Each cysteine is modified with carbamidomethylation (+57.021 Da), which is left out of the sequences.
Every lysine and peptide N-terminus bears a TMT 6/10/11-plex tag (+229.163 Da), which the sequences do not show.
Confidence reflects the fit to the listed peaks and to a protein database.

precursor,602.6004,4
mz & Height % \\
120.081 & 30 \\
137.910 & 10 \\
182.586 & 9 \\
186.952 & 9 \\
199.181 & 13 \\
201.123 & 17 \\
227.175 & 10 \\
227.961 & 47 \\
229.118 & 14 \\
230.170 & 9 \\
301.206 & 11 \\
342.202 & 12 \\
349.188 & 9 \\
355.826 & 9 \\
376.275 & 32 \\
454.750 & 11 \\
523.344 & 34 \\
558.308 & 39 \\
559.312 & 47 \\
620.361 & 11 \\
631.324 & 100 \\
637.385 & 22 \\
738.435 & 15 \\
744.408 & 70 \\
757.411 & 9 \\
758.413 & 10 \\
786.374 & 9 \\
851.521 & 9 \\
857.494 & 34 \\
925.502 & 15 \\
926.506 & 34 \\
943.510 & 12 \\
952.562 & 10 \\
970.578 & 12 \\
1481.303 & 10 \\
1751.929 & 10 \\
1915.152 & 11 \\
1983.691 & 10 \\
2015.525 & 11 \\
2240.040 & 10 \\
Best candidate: AASGDLIIIDLGSTLTNFK
Probability correct: 0.99
PTMs: only the fixed ones | Theoretical neutral mass: 2406.3776 Da | Error: -2.1 ppm | Matched intensity: 58% | Bonds covered: 11 of 18 | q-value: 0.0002 | Neutral mass: 2406.372 Da | Order not fixed by the main ion series: A2-D5, I9-S13
What each peak is:
| m/z | ion |
|---|---|
| 120.081 | imm(F) |
| 199.181 | int(LI-CO) |
| 201.123 | int(DL-CO) |
| 227.175 | int(LI) |
| 229.118 | int(DL) |
| 230.170 | intact tag |
| 301.206 | b1 |
| 342.202 | int(DLI) |
| 376.275 | y1 |
| 523.344 | y2 |
| 620.361 | y3-NH3 |
| 631.324 | b5 |
| 637.385 | y3 |
| 738.435 | y4 |
| 744.408 | b6 |
| 851.521 | y5 |
| 857.494 | b7 |
| 952.562 | y6 |
| 970.578 | b8 |

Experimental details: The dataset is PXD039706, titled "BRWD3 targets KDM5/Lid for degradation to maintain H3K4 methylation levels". organism=Drosophila melanogaster. Sample details: material: embryos; time: 18-24 h after egg laying; extract: anti-HA immunoprecipitation; mixed conditions: BRWD3-HA IP and Oregon-R control IP, 3 replicates each. Digestion was done with trypsin. Mass spectrometer: Orbitrap Fusion. Fragmentation method: HCD.